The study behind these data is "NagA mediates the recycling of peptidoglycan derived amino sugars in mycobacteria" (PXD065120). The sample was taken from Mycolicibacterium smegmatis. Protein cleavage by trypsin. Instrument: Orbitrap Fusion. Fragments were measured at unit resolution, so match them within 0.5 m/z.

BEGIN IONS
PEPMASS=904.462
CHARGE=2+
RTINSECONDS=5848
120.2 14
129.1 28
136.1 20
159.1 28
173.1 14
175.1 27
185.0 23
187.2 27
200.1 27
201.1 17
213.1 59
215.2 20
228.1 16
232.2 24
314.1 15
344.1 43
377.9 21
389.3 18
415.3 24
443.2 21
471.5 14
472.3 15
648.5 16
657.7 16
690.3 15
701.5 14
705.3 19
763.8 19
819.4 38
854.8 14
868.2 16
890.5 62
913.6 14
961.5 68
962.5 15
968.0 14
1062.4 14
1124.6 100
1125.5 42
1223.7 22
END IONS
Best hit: AGLPDMVYAANGGFIVGR
Conf.: firm, 99%
Could also be: none close
PTMs: none; Bond coverage: 10 of 17; Observed mass: 1806.909 Da
Peak labels:
| m/z | ion |
|---|---|
| 1124.6 | y11 |
| 961.5 | y10 |
| 890.5 | y9 |
| 1125.5 | y11 13C |
| 819.4 | y8 |
| 129.1 | b2 |
| 175.1 | y1 |
| 232.2 | y2 |
| 1223.7 | y12 |
| 215.2 | y2-NH3 |
| 136.1 | Y immonium |
| 705.3 | y7 |
| 648.5 | y6 |
| 314.1 | y3-NH3 |
| 962.5 | y10 13C |
| 120.2 | F immonium |